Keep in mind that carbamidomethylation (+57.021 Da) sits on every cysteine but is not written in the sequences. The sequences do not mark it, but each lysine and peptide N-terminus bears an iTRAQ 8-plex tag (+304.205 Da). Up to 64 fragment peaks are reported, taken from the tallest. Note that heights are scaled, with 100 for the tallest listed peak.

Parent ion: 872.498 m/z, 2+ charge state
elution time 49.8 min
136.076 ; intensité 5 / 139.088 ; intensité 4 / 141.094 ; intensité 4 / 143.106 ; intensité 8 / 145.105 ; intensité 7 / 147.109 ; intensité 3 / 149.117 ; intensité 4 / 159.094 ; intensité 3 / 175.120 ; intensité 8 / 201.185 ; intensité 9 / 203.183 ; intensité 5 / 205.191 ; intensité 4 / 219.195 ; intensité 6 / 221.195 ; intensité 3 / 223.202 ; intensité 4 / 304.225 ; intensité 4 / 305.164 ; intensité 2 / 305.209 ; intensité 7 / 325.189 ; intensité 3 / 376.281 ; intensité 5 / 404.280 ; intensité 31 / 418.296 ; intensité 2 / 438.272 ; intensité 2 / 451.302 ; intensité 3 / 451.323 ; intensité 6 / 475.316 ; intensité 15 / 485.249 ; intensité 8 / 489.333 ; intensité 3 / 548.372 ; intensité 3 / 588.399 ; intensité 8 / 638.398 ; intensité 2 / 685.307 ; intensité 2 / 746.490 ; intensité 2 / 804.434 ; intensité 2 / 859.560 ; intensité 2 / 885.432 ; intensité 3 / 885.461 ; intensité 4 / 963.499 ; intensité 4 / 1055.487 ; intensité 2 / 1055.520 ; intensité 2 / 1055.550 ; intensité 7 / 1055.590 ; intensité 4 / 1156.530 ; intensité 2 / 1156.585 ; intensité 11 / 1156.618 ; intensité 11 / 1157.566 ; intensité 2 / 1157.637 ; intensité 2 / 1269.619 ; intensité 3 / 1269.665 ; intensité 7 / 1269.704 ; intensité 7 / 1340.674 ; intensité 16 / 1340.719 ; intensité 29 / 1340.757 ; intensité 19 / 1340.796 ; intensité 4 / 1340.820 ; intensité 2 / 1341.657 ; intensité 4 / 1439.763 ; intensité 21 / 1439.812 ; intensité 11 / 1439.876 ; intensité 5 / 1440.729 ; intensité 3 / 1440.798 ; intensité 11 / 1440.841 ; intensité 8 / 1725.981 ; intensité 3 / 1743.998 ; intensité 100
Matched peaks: y1 +R = 175.120, y3 +YF = 485.249, y7 = 885.461, y9 +GL = 1055.550, y10 +T = 1156.585, y11 +L = 1269.665, y12 +A = 1340.719, b1 +V = 404.280, b2 +A = 475.316, b3 +L = 588.399, b6 +TGL = 859.560, y2-NH3 = 305.164, a1 = 376.281, p = 1743.998, immonium Y = 136.076
Candidate peptides: {"VALTGLTVAEYFR": "99%"}
Calculated mass: 1742.9874 Da
Explained intensity: 49%

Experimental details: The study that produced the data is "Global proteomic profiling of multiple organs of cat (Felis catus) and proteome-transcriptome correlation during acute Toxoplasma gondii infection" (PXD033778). Species sampled: Felis catus. Digestion was done with trypsin. Recorded on TripleTOF 5600.